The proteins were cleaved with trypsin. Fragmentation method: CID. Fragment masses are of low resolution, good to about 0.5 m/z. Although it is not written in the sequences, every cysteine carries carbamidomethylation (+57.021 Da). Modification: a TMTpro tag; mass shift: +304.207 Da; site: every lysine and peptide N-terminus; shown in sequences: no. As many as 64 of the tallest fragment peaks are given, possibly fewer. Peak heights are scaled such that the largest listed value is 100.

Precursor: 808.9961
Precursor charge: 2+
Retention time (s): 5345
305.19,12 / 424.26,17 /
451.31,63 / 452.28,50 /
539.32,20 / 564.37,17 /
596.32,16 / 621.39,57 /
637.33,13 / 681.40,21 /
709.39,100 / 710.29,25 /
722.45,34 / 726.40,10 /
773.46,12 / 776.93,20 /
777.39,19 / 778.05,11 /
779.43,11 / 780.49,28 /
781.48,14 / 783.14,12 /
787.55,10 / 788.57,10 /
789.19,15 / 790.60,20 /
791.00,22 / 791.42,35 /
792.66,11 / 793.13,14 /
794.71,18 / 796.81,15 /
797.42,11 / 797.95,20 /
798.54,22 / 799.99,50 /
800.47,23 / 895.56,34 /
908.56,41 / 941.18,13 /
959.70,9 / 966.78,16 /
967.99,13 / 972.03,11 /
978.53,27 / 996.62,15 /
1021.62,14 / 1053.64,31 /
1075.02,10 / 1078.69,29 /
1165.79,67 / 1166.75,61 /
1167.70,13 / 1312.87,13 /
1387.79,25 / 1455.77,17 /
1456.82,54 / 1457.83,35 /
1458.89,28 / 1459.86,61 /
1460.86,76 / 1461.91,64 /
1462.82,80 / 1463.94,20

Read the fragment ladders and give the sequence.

The neutral mass calculated from the precursor m/z 808.9961 and charge 2+ is 1615.978 Da.

Series: y; read from: C-terminus; start: water plus a proton (19.018):
y1 451.31: +432.29 = K(+304.21)
y2 564.37: +113.06 = L/I
y3 621.39: +57.02 = G
y4 722.45: +101.06 = T
y? 908.56: +186.11 = a gap that could be W, or A + D, or E + G, or S + V
y? 1021.62: +113.06 = L/I
y? 1078.69: +57.07 = G
y? 1165.79: +87.10 = S
The whole peptide (MH+) lies 451.19 above the last y ion, matching F with the terminal +304.21

b-ion ladder, read starting at the N-terminus, from a single proton (1.007):
b2 539.32: +538.31 = a gap that could be A + Y, or F + S, or H + P, or M(+15.99) + S, after taking off the terminal +304.21
b3 596.32: +57.00 = G
b4 709.39: +113.07 = L/I
b? 895.56: +186.17 = a gap that could be W, or A + D, or E + G, or S + V
b? 996.62: +101.06 = T
b? 1053.64: +57.02 = G
From the last b ion to the whole peptide (MH+ - H2O): 545.33 = a gap that could be K(+304.21) + L/I

Reading, N- to C-terminus: FSGL<gap 186.17>TGLK (unresolved stretches are given as masses). L stands for leucine or isoleucine, which have the same mass.

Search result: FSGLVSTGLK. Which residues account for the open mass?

VS accounts for the 186.17 gap (calc. 186.100).
The whole peptide comes to 1615.979 Da, against 1615.978 measured.

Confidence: 0.98
Fragment ions: 424.26 (a1) | 451.31 (y1) | 539.32 (b2) | 564.37 (y2) | 596.32 (b3) | 621.39 (y3) | 681.40 (a4) | 709.39 (b4) | 710.29 (b4 13C) | 722.45 (y4) | 780.49 (a5) | 799.99 (prec-H2O++) | 895.56 (b6) | 908.56 (y6) | 978.53 (b7-H2O) | 996.62 (b7) | 1021.62 (y7) | 1053.64 (b8) | 1078.69 (y8) | 1165.79 (y9)